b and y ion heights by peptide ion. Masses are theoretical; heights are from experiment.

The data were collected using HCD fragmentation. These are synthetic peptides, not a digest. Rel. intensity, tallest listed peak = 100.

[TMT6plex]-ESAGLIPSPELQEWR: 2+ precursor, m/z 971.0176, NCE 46
<pre>
175.119/32 y1
359.213/40 b1
361.198/31 y2
446.245/32 b2
490.241/2 y3
517.282/32 b3
574.303/100 b4
618.299/3 y4
687.387/45 b5
731.383/8 y5
800.472/12 b6
957.479/3 y7
1044.511/1 y8
1141.564/5 y9
</pre>

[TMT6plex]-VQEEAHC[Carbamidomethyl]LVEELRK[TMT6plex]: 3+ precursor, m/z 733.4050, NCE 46
<pre>
323.234/14 y3++
329.239/59 b1
376.276/96 y1
387.755/4 y4++
457.297/42 b2
462.243/22 b6++
532.377/3 y2
542.258/10 b7++
558.353/23 y7++
586.340/54 b3
598.800/4 b8++
645.461/17 y3
706.898/3 y9++
715.382/100 b4
774.503/7 y4
786.419/94 b5
903.546/9 y5
923.478/12 b6
1002.615/10 y6
1115.699/9 y7
1275.729/10 y8
1412.788/4 y9
1483.825/4 y10
</pre>

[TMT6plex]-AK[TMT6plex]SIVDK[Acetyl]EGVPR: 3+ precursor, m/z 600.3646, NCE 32
<pre>
175.119/12 y1
272.172/19 y2
301.207/4 b1
329.736/12 b2++
371.240/2 y3
373.252/18 b3++
428.262/37 y4
429.794/37 b4++
479.328/25 b5++
536.842/100 b6++
557.304/7 y5
621.895/18 b7++
686.416/29 b8++
714.927/30 b9++
727.410/32 y6
749.943/4 y11++
764.461/16 b10++
812.987/5 b11++
842.437/9 y7
941.505/10 y8
1054.589/2 y9
1141.621/2 y10
</pre>

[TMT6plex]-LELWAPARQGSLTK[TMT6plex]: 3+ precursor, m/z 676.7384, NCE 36
<pre>
343.254/49 b1
376.276/44 y1
431.763/2 y6++
472.297/81 b2
477.323/43 y2
509.814/6 y7++
545.333/2 y8++
583.848/39 b8++
585.381/71 b3
590.407/20 y3
593.859/37 y9++
629.377/37 y10++
647.877/6 b9++
719.904/7 b11++
722.417/53 y11++
734.461/44 y5
771.460/58 b4
776.446/6 b12++
778.959/66 y12++
826.970/9 b13++
842.497/94 b5
843.480/100 y13++
862.520/33 y6
939.550/2 b6
1010.587/7 b7
1089.658/1 y8
1166.688/1 b8
1186.711/10 y9
1257.748/5 y10
1443.827/3 y11
</pre>

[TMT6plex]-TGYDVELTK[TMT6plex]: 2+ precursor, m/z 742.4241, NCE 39
<pre>
331.218/27 b1
376.276/53 y1
388.239/22 b2
477.323/42 y2
551.303/14 b3
590.407/32 y3
666.330/100 b4
719.450/20 y4
765.398/20 b5
818.518/31 y5
894.441/37 b6
933.545/8 y6
1007.525/13 b7
1096.609/2 y7
1108.572/5 b8
1153.630/8 y8
</pre>

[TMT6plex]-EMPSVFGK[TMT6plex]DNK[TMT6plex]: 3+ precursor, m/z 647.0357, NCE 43
<pre>
359.213/100 b1
376.276/16 y1
490.253/30 b2
490.319/29 y2
510.316/4 y5++
583.850/5 y6++
587.306/4 b3
605.346/9 y3
633.385/2 y7++
674.338/11 b4
676.901/3 y8++
725.427/7 y9++
773.406/6 b5
920.475/3 b6
1019.625/3 y5
1166.693/2 y6
</pre>

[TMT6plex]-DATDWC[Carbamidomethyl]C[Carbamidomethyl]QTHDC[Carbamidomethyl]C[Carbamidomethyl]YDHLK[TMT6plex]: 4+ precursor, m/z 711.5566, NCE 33
<pre>
313.713/42 y3++
345.197/7 b1
371.226/7 y4++
376.276/81 y1
416.234/6 b2
452.758/3 y5++
489.360/69 y2
492.890/12 y9+++
517.282/9 b3
526.573/8 y10+++
532.773/3 y6++
569.259/2 y11+++
612.789/17 y7++
622.603/10 y12+++
626.419/27 y3
632.309/100 b4
670.302/33 y8++
675.946/9 y13+++
737.973/12 y14+++
738.832/51 y9++
741.446/11 y4
752.811/3 b10++
785.622/10 b16+++
789.356/32 y10++
810.324/11 b11++
818.388/34 b5
823.317/3 b17+++
853.385/6 y11++
890.340/9 b12++
904.509/3 y5
933.400/14 y12++
970.355/4 b13++
978.419/16 b6
1013.415/5 y13++
1051.887/3 b14++
1064.540/1 y6
1109.400/24 b15++
1138.449/3 b7
1177.930/1 b16++
1224.570/3 y7
1339.597/3 y8
1367.556/2 b9
</pre>

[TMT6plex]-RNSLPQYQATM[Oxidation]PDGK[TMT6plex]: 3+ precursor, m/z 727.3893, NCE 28
<pre>
250.661/1 b2++
294.177/3 b3++
323.192/17 y4++
350.719/4 b4++
376.276/8 y1
386.271/3 b1
396.710/2 y5++
399.245/8 b5++
433.297/64 y2
463.274/32 b6++
500.314/1 b2
544.806/20 b7++
548.324/19 y3
587.346/7 b3
608.835/55 b8++
644.354/31 b9++
645.377/100 y4
694.878/21 b10++
700.430/19 b4
768.396/6 b11++
792.412/7 y5
874.435/1 b13++
893.460/4 y6
925.542/14 b6
964.497/4 y7
1088.605/8 b7
1216.664/6 b8
1287.701/4 b9
1388.748/3 b10
1535.784/1 b11
</pre>

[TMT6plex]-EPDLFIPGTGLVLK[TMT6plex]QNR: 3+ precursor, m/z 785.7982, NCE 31
<pre>
175.119/13 y1
359.213/60 b1
571.292/33 b3
684.377/27 b4
706.433/100 y11++
762.975/13 y12++
774.478/7 y4
831.445/60 b5
887.562/7 y5
893.051/33 y14++
944.529/60 b6
986.631/7 y6
999.091/67 y16++
1091.138/13 b16++
1314.806/7 y10
1411.858/60 y11
</pre>

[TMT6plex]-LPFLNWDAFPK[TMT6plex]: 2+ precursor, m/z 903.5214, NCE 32
<pre>
343.254/89 b1
376.276/7 y1
440.307/4 b2
473.328/100 y2
587.375/10 b3
620.397/19 y3
691.434/42 y4
700.460/15 b4
732.398/21 y10++
806.461/19 y5
814.502/14 b5
992.540/14 y6
1000.582/6 b6
1106.583/18 y7
1115.609/29 b7
1186.646/15 b8
1219.667/7 y8
1333.714/26 b9
1366.736/3 y9
1463.788/53 y10
</pre>